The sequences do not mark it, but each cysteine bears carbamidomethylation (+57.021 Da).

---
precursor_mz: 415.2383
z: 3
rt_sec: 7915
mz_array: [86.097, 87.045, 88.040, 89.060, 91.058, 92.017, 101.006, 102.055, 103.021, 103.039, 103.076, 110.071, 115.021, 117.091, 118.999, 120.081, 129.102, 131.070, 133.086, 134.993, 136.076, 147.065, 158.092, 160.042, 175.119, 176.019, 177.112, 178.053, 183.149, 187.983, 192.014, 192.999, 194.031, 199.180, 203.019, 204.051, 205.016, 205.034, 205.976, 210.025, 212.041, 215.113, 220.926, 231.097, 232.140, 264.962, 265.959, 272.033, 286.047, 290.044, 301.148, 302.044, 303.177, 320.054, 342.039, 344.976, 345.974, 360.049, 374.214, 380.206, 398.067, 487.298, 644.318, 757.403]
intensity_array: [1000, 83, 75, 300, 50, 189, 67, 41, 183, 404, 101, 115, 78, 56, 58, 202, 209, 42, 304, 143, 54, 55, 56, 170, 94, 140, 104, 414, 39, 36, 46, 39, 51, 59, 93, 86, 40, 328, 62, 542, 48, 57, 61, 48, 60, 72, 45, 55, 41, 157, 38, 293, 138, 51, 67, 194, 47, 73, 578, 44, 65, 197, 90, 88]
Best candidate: GKDLTELIAAGR, 50% / GKDITELIAAGR, 50%
I/L variants: identical fragment masses.
Peak labels under the best match:
imm(L/I): 86.097
imm(D): 88.040
imm(E): 102.055
y(1)-NH3: 158.092
y(1): 175.119
y(2)-NH3: 215.113
y(2): 232.140
b(3): 301.148
y(3): 303.177
y(4): 374.214
y(5): 487.298
b(6): 644.318
b(7): 757.403

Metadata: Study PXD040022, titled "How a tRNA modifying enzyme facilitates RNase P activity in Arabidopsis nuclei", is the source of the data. The sample under study is from Nicotiana benthamiana. For digestion, trypsin was used. Which instrument? Q Exactive.